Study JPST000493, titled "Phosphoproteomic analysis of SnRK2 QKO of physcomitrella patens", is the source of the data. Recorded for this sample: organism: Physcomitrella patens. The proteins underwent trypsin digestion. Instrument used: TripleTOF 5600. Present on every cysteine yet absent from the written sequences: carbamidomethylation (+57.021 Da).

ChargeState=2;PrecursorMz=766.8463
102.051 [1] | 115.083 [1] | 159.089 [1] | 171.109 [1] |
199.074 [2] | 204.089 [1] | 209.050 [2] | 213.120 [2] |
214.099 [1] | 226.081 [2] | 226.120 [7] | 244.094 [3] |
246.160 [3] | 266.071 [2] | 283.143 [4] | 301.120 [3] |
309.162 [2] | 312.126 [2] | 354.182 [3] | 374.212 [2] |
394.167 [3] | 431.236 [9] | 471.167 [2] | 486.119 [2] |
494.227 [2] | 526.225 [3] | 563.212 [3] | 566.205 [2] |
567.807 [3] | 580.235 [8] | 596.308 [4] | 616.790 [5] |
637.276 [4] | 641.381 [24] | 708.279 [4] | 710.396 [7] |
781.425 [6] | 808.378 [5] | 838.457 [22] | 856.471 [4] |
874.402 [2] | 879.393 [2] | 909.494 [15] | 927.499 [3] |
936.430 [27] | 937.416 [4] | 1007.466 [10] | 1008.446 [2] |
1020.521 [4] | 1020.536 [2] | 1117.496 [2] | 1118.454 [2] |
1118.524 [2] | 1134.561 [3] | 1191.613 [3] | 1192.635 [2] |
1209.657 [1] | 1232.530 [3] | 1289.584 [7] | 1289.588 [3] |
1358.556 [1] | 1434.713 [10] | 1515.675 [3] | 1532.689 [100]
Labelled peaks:
m/z 246.160: y2
m/z 374.212: y3
m/z 431.236: y4
m/z 641.381: y6
m/z 808.378: y7
m/z 879.393: y8
m/z 936.430: y9
m/z 1007.466: y10
m/z 616.790: y12^2
m/z 1289.588: y13
m/z 244.094: b2
m/z 526.225: b5
m/z 1358.556: b14
m/z 710.396: y7-98
m/z 781.425: y8-98
m/z 838.457: y9-98
m/z 909.494: y10-98
m/z 1117.496: y11-18
m/z 567.807: y12-98^2
m/z 1191.613: y13-98
m/z 596.308: y13-98^2
m/z 226.081: b2-18
m/z 580.235: b6-17
m/z 1532.689: precursor
m/z 226.120: int PQ
Call: NEGPQAGAS[Phospho]PLGQAR
Certainty: secure
Modifications: phosphorylation on S9
Molecular formula: C59H98N21O25P
Calculated monoisotopic mass: 1531.6780 Da
Precursor mass error: +0.0 ppm
Intensity explained: 72%
Stretches of unproven order: N1-E2, P4-Q5, P10-L11